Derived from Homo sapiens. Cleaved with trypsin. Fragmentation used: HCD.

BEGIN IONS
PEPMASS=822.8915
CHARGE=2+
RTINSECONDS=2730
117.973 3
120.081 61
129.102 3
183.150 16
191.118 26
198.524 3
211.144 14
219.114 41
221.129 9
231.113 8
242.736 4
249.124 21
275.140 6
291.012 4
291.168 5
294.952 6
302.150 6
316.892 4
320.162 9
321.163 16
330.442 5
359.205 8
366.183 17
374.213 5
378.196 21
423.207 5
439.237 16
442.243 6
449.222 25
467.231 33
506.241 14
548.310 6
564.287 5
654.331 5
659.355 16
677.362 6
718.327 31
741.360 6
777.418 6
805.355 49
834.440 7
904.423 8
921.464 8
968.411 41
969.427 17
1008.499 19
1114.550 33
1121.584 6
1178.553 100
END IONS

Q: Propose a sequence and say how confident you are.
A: FAFTPIYSPDM(+15.99)PSR (0.99)

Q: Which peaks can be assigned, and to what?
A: y3 (359.205), y4 (506.241), y6 (718.327), y7 (805.355), y8 (968.411), y10 (1178.553), b2 (219.114), b3 (366.183), b4 (467.231), b5 (564.287), b6 (677.362), y4-CH4SO (442.243), y7-CH4SO (741.360), y8-CH4SO (904.423), y10-CH4SO (1114.550), b4-H2O (449.222), b6-H2O (659.355), a2 (191.118), a4 (439.237), internal PI-CO (183.150), internal PI (211.144), internal FT-CO (221.129), internal FT-H2O (231.113), internal FT (249.124), internal AFT-H2O (302.150), internal AFT (320.162), imm(F) (120.081)